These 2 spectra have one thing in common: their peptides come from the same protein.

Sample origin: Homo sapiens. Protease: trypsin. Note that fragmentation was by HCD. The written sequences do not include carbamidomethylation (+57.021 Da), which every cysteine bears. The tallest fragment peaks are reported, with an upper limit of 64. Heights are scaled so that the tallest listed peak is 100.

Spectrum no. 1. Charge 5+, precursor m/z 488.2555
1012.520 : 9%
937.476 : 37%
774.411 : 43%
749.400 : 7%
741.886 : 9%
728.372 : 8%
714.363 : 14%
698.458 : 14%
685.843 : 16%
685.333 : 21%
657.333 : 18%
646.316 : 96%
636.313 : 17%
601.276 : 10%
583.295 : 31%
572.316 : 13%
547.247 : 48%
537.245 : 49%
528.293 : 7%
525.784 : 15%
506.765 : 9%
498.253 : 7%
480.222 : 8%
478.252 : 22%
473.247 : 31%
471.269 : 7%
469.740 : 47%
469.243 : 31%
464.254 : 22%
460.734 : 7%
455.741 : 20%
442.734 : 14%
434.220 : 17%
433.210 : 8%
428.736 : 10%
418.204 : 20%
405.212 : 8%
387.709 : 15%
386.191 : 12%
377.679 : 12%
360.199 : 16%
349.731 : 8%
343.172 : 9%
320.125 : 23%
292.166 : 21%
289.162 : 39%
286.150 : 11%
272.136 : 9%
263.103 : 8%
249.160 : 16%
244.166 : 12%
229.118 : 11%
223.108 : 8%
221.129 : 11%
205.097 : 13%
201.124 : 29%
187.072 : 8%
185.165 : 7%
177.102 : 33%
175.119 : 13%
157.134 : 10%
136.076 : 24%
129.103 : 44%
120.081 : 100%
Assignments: 175.119 y1 | 289.162 y2 | 418.204 y3 | 547.247 y4 | 646.316 y5 | 774.411 y6 | 387.709 y6 2+ | 937.476 y7 | 469.243 y7 2+ | 525.784 y8 2+ | 583.295 y9 2+ | 741.886 y12 2+ | 286.150 b2 | 343.172 b3 | 471.269 b4 | 528.293 b5 | 657.333 b6 | 386.191 b7 2+ | 442.734 b8 2+ | 478.252 b9 2+ | 272.136 y2-NH3 | 377.679 b7-NH3 2+ | 434.220 b8-NH3 2+ | 469.740 b9-NH3 2+ | 685.843 b13-NH3 2+ | 177.102 internal GF-CO | 187.072 internal EG | 201.124 internal DI-CO | 205.097 internal GF | 229.118 internal DI | 263.103 internal FD | 292.166 internal YK | 320.125 internal GFD | 433.210 internal IGFD | 120.081 imm. F | 136.076 imm. Y
Sequence: REGKGENLAIGFDIYKVEENR (near certain, 99%)

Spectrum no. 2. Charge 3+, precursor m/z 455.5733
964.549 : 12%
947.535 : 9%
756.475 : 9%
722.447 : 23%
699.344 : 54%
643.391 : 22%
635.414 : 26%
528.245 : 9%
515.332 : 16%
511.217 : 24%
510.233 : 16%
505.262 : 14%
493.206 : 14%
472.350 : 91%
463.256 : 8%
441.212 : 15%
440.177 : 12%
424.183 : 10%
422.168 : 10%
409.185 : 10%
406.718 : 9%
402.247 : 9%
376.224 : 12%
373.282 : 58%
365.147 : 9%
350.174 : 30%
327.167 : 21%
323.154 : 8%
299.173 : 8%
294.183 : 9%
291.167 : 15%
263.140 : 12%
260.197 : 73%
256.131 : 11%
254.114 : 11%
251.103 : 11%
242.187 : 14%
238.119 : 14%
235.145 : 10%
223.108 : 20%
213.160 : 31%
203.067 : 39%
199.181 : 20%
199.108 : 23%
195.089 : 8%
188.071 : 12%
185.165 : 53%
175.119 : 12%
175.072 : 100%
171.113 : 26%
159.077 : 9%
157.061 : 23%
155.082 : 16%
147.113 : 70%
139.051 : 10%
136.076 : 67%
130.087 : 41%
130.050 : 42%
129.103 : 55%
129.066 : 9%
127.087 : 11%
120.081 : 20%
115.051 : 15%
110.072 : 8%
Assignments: 147.113 y1 | 260.197 y2 | 373.282 y3 | 472.350 y4 | 635.414 y5 | 722.447 y6 | 964.549 y9 | 203.067 b2 | 129.103 y1-H2O | 130.087 y1-NH3 | 242.187 y2-H2O | 440.177 b5-H2O | 511.217 b6-H2O | 175.072 a2 | 129.066 internal GA | 159.077 internal TG | 171.113 internal PT-CO | 185.165 internal VI-CO | 199.108 internal PT | 213.160 internal VI | 223.108 internal SY-CO | 235.145 internal YV-CO | 238.119 internal PTG-H2O | 251.103 internal SY | 256.131 internal PTG | 263.140 internal YV | 327.167 internal PTGA | 350.174 internal SYV | 365.147 internal NSY | 376.224 internal YVI | 441.212 internal PTGAN | 463.256 internal SYVI | 528.245 internal PTGANS | 136.076 imm. Y
Sequence: DSPTGANSYVIIK (near certain, 99%)

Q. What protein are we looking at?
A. Calpain-5 (CAPN5, O15484).

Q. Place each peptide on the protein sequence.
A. REGKGENLAIGFDIYKVEENR (415-435), DSPTGANSYVIIK (531-543).

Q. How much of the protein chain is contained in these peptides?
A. The peptides cover 34 of the 640 residues, i.e. 5%.